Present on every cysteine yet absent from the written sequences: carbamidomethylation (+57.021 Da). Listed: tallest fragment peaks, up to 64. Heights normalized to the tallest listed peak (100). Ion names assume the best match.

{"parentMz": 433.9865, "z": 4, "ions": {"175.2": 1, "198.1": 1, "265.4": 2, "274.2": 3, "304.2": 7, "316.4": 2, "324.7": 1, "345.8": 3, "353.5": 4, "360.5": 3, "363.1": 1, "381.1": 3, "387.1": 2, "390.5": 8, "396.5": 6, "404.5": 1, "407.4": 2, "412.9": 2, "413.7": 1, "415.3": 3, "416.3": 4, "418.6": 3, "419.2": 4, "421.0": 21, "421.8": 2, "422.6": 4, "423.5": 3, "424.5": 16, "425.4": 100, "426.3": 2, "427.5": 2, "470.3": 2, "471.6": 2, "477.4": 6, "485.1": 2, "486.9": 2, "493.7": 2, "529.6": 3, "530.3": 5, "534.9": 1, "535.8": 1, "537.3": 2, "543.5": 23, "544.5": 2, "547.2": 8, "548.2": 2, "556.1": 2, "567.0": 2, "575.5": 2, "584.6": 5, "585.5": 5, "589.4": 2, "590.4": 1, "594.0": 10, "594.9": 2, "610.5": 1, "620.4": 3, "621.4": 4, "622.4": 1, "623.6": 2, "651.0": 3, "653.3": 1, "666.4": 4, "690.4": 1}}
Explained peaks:
ion	m/z
y2	304.2
y3-H2O	415.3
y7-H2O^2+	421.0
b9^2+	543.5
y4	547.2
y4 M+1	548.2
b10^2+	594.0
b11^2+	651.0
Putative peptide: KLVENYKPLTNEER - almost certain
Formula: C76H125N21O25
Calculated monoisotopic mass: 1731.9155 Da
Matched intensity: 24%
Bond coverage: 4 of 13
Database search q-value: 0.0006
Protein's organism: Magallana gigas
Observed mass: 1731.917 Da
Residues the ladder does not order: K1-L9, E13-R14

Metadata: Biological source: Magallana gigas. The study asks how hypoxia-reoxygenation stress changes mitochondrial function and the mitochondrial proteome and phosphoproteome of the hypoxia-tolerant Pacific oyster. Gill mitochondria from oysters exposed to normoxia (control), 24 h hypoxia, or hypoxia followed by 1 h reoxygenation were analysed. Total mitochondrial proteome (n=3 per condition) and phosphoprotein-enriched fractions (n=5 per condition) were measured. Sample details: material: gill mitochondria; extract: phosphoprotein-enriched mitochondrial proteins. The proteins underwent trypsin digestion. MS2 resolution: low (0.5 m/z tolerance).